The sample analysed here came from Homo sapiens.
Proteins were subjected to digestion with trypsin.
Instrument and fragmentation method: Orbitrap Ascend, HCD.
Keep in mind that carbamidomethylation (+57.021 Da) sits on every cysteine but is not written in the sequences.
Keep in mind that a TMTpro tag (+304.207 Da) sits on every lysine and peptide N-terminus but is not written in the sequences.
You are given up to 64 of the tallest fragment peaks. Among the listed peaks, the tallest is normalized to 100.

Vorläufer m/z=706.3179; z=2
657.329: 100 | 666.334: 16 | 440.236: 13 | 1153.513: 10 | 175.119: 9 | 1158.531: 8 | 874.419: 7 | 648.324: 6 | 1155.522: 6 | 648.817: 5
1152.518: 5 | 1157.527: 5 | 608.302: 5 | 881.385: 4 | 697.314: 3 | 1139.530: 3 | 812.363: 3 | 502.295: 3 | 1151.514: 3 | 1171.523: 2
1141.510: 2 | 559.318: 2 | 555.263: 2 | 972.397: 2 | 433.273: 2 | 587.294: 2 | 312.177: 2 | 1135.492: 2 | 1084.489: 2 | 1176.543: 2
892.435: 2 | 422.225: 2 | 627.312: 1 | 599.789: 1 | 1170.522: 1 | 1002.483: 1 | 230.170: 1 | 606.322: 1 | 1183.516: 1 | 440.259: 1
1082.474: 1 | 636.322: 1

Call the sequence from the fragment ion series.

A precursor at m/z 706.3179 with charge 2+ means a neutral mass of 1410.621 Da.

Stepping through the y ions from the C-terminus, beginning from water plus a proton (19.018):
y1 175.119: +156.101 = R
y2 312.177: +137.058 = H
y3 440.236: +128.059 = Q
y4 555.263: +115.027 = D
y6 812.363: +257.100 = possibly A + W, or C(+57.02) + P, or E + Q
From the last y ion to the whole peptide (MH+): 599.27 = an unread stretch

b series, N-terminal residue first, counted from a proton (1.007):
b1 433.273: +432.266 = Q with the terminal +304.21
b ion 972.397: +539.124 = an unread stretch
Delta mass, final b ion to full peptide (MH+ minus water): 421.22 = an unread stretch

The complement of y 812.363 lies 167.00 from b 433.273: S(+79.97)

What the steps support is QS(ph)[257.100 Da]DQHR; they leave the rest open.

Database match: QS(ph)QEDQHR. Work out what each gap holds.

- QE: calculated 257.101, observed 257.100
The whole peptide comes to 1410.621 Da, against 1410.621 measured.

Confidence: very strong
Peak labels:
y1 175.119
y2 312.177
y3 440.236
y4 555.263
y6 812.363
b1 433.273
b5 972.397
y3-H2O 422.225
y7-H3PO4 881.385
b2-H3PO4 502.295
b5-H3PO4 874.419
b6-H3PO4 1002.483
b7-H3PO4 1139.530
parent-H3PO4^2 657.329
parent-H2O^2 697.314